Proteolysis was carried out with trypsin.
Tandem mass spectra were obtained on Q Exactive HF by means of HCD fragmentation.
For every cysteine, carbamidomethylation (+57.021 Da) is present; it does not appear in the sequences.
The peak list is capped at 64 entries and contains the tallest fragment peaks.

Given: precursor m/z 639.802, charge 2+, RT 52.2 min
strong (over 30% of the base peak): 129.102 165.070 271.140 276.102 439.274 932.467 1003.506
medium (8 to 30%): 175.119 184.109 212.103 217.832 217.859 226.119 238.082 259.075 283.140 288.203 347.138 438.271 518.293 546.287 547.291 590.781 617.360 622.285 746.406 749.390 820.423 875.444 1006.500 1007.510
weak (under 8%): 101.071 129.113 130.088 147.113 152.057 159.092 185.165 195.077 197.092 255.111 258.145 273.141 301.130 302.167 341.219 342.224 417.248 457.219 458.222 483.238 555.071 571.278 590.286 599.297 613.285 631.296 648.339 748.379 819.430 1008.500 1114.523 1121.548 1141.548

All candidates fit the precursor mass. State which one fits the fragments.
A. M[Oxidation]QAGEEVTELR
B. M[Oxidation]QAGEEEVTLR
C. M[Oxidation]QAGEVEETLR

A, namely M[Oxidation]QAGEEVTELR. b and y ions that find a matching peak: 11 for A, 9 for B and 9 for C.

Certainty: confident
Peak labels: {"y9": 1003.506, "y8": 932.467, "b2": 276.102, "b3": 347.138, "y2": 288.203, "y6": 746.406, "y4": 518.293, "y1": 175.119, "y5": 617.360, "b2-NH3": 259.075, "b2-CH4SO": 212.103, "b3-CH4SO": 283.140, "y7": 875.444, "Imm-Q": 101.071, "y8-NH3^2": 458.222, "p-NH3^2": 631.296, "y3": 417.248, "Imm-R": 129.113}